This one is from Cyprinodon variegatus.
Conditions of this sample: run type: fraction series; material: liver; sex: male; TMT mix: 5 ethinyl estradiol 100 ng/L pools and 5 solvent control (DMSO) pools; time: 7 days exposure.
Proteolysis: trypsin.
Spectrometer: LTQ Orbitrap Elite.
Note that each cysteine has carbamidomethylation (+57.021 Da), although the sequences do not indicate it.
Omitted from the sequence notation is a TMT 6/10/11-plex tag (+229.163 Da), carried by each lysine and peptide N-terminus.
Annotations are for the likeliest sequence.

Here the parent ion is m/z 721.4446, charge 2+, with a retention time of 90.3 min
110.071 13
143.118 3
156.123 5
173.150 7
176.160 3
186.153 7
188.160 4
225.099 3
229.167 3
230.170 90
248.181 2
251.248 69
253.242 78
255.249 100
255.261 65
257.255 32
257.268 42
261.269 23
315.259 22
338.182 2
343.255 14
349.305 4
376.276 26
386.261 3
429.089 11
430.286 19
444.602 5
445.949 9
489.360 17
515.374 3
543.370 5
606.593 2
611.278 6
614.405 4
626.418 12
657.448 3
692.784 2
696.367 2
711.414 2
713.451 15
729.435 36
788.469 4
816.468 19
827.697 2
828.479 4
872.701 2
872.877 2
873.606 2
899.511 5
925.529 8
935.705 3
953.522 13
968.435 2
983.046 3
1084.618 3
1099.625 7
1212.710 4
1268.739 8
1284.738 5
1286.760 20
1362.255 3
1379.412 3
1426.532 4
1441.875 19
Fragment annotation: y1 376.276, y2 489.360, y3 626.418, y4 713.451, y5 828.479, y6 899.511, y8 1099.625, b1 343.255, b2 430.286, b3 543.370, b4 614.405, b5 729.435, b6 816.468, b7 953.522, a1 315.259, a3 515.374, a6 788.469, a7 925.529, p 1441.875, internal-SHL 338.182, imm(H) 110.071, whole tag 230.170
ID: ISLADSHLK (prob. 99%)
PTMs: only the fixed ones | Elemental formula: C59[13C]8H114N14[15N]2O18 | Matched intensity: 39%